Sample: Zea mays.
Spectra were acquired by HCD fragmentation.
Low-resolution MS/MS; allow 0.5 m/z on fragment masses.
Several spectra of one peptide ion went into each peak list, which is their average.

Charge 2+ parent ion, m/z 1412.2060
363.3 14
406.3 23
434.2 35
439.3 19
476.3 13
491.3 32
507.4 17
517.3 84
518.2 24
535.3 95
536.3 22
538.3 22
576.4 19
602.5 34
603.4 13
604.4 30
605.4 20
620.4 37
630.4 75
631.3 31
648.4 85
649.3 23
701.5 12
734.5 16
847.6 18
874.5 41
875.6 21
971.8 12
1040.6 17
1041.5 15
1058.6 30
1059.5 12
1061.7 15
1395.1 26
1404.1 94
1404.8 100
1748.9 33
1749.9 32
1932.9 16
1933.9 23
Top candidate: QQGHTIPEPSPPGTTYATLLEELSEK
ID confidence: fairly high, 90%
Modified residues: none
Explained intensity: 44%
Backbone bonds with an ion: 6 of 25
Order not fixed by the main ion series: Q1-E8, P9-S10, P11-A17, T18-L19, L20-E22, S24-K26
Peak annotations: b5-NH3 535.3, prec-NH3²⁺ 1404.1, b6-NH3 648.4, b4-NH3 434.2, y16 1748.9, y16 isotope 1749.9, b10-NH3 1058.6, y18 isotope 1933.9, b6-NH3 isotope 649.3, b5-NH3 isotope 536.3, y7 847.6, y6 or a7 734.5, y18 1932.9, y9 1061.7, y3 363.3, y4 476.3, b10-NH3 isotope 1059.5